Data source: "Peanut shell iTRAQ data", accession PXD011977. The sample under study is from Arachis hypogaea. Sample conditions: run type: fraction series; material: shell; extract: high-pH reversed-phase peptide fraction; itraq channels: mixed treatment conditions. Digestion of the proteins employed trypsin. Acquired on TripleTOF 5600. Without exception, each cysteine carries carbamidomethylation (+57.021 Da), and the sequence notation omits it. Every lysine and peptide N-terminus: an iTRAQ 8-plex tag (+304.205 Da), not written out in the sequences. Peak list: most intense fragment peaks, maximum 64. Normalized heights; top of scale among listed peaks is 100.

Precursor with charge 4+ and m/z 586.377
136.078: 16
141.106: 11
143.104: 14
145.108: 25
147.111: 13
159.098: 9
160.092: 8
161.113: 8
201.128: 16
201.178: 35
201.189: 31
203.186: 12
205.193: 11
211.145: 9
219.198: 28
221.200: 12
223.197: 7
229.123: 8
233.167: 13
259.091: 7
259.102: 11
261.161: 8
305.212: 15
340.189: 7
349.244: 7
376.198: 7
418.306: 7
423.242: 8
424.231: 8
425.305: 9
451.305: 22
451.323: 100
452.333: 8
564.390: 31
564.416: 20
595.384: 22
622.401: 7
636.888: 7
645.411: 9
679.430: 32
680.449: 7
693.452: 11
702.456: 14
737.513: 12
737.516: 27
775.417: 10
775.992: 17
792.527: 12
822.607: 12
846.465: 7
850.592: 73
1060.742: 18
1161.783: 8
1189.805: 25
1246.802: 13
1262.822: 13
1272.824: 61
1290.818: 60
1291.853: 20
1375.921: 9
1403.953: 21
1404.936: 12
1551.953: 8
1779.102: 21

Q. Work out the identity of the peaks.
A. 211.145: internal-LP; 233.167: internal-IF-CO; 261.161: internal-IF; 305.212: intact tag; 340.189: internal-PLE; 451.323: y1; 595.384: b5 2+; 679.430: y3; 693.452: b7-H2O 2+; 702.456: b7 2+; 737.513: b1; 775.992: b8 2+; 792.527: y4; 822.607: a2; 850.592: b2; 1060.742: b4; 1262.822: a6; 1272.824: b6-H2O; 1290.818: b6; 1779.102: b10

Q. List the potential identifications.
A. KLPLETIFLDIK (prob. 99%)

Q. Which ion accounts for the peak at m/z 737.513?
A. m/z 737.513 is assigned as b1, that is, the first residue (K), charge 1+.

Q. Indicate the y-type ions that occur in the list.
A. y1, y3 and y4.